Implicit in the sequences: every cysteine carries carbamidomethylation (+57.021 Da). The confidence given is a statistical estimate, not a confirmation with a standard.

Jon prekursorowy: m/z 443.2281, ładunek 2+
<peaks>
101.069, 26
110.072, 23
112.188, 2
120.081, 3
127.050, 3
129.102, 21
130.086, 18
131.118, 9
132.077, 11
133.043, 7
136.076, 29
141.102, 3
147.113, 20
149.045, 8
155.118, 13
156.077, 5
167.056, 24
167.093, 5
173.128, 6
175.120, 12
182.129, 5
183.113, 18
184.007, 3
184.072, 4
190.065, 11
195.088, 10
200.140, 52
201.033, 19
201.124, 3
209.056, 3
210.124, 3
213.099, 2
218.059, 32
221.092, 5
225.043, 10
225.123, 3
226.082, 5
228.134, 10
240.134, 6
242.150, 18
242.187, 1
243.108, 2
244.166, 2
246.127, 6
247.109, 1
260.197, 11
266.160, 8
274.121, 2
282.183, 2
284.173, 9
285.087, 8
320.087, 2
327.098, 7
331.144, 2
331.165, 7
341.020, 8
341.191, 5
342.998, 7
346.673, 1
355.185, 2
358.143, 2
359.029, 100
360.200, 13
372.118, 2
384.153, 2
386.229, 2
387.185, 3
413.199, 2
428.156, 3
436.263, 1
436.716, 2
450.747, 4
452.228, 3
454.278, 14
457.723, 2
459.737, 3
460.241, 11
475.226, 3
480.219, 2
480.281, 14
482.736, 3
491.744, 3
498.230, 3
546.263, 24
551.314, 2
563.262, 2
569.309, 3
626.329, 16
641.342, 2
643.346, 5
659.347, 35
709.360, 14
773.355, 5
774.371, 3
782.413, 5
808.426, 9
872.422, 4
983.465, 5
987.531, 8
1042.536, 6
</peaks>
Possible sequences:
1. NQYGYLK: 0.80
2. another sequence or form: 0.20
Measured neutral mass: 884.442 Da
Fragment ions: 136.076 = imm. Y; 129.102 = y1-H2O; 147.113 = y1; 130.086 = y1-NH3; 480.281 = y4; 260.197 = y2; 226.082 = b2-NH3; 643.346 = y5; 243.108 = b2; 242.187 = y2-H2O
Likely co-fragmented peptide: GCIQVM(ox)GDLGHK, charge 3, m/z 444.21; its peaks: 218.059 = b2; 284.173 = y2; 331.144 = b3; 341.191 = y3; 454.278 = y4; 626.329 = y6; 773.355 = y7

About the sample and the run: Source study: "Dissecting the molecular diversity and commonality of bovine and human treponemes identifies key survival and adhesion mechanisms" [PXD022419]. Recorded for this sample: organism: Treponema pedis; material: cell pellet. Protease used: trypsin. Acquisition instrument: Q Exactive.